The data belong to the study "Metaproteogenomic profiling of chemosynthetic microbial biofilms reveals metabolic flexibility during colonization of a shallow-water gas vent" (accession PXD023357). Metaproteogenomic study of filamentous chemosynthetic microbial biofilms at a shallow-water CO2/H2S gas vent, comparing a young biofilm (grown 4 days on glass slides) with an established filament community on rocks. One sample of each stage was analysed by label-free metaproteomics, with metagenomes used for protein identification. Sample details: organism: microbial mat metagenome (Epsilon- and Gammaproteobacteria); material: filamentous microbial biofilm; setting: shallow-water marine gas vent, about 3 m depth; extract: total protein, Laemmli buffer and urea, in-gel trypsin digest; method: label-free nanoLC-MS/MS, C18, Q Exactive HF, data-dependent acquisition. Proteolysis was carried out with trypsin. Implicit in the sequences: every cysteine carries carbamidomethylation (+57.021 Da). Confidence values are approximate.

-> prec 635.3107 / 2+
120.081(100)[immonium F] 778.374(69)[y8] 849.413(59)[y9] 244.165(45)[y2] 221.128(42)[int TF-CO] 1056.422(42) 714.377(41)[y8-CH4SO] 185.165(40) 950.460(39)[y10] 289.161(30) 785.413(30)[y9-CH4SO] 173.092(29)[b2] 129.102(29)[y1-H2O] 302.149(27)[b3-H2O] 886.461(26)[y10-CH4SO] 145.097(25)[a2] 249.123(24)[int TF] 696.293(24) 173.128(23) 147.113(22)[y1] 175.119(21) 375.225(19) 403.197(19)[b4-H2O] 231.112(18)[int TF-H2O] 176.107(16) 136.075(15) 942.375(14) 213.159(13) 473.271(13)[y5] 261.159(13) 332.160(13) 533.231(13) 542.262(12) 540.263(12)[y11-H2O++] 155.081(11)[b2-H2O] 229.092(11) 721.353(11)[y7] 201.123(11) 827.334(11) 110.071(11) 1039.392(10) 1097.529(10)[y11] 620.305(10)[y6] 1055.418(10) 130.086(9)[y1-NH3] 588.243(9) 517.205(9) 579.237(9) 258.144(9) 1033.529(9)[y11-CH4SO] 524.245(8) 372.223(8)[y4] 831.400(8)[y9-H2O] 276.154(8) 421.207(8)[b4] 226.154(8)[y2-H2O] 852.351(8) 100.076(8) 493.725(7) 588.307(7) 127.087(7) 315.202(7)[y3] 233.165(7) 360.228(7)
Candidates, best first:
1. ATFTAGTM[+15.9949]TGAPK: 99%
Formula: C54H88N14O19S; Precursor mass error: -0.2 ppm; Bond coverage: 11 of 12; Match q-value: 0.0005; Residues whose order the peaks leave open: A1-T2